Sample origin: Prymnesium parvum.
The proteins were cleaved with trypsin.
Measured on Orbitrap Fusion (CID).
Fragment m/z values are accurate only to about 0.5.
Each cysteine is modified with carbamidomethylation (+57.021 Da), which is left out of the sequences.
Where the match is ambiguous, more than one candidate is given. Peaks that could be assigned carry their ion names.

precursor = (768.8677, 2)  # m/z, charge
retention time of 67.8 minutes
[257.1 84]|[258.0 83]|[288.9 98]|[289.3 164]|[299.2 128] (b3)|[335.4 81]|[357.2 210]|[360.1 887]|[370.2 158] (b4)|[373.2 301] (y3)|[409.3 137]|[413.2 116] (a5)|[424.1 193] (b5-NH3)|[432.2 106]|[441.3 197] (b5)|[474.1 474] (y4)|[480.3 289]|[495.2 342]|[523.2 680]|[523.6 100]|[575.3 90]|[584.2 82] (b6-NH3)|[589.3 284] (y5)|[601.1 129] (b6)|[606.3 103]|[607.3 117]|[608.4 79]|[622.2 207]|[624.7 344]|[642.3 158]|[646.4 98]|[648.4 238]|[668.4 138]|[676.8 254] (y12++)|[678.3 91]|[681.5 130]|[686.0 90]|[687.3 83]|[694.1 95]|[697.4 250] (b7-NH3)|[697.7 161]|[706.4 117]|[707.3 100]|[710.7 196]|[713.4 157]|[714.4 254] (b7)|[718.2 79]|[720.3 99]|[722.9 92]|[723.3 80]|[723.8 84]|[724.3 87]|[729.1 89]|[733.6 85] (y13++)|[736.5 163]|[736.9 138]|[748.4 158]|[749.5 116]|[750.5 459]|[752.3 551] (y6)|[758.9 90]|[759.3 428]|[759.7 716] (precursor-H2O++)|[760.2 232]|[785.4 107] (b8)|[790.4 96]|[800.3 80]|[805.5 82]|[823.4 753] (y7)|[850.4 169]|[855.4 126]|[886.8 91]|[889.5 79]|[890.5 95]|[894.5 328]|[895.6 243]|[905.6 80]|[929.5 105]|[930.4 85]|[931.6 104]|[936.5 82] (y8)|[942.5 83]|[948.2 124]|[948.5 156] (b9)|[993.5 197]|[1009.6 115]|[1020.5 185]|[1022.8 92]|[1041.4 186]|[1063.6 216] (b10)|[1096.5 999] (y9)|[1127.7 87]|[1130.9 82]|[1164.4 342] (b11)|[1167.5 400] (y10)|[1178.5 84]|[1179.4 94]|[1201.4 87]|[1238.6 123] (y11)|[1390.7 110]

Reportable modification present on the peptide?
No modifications to list.

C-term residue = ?
K = lysine.

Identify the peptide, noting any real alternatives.
ALNAACIAYDTPEK
Match probability: 99%
Also possible: -

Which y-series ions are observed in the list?
y3, y4, y5, y6, y7, y8, y9, y10, y11, y12 and y13.

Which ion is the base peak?
At m/z 1096.5: y9, corresponding to the last 9 residues (CIAYDTPEK), charge 1+.